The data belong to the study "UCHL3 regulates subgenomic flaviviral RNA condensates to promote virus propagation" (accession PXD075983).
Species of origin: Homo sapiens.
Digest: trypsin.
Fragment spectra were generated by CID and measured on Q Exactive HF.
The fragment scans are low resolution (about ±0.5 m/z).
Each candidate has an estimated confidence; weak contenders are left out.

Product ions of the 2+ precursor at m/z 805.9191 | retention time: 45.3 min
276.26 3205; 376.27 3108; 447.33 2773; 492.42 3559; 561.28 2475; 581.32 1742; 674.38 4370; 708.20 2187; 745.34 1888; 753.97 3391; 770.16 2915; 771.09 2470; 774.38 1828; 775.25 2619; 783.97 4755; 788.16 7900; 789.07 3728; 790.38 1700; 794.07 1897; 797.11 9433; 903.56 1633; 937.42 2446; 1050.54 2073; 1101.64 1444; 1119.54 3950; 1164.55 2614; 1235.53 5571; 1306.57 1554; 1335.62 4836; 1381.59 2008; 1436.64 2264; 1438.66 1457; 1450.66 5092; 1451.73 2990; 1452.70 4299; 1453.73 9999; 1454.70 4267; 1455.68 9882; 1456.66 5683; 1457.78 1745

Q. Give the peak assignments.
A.
y2 276.26
b1 376.27
b2 447.33
y4 492.42
b3 561.28
b4 674.38
y6 708.20
a5 774.38
precursor-H2O^2 797.11
b6 903.56
y8 937.42
y9 1050.54
b8-H2O 1101.64
b8 1119.54
y10 1164.55
y11 1235.53
b10 1335.62
b11 1436.64

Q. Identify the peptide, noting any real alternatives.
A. (+304.21)-AANIQTSESETR (prob. 0.99)

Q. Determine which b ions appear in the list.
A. b1, b2, b3, b4, b6, b8, b10 and b11.

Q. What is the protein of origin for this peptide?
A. Pleckstrin homology domain-containing family H member 2 (PLEKHH2, Q8IVE3), residues 72 to 83.

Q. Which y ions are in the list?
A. y2, y4, y6, y8, y9, y10 and y11.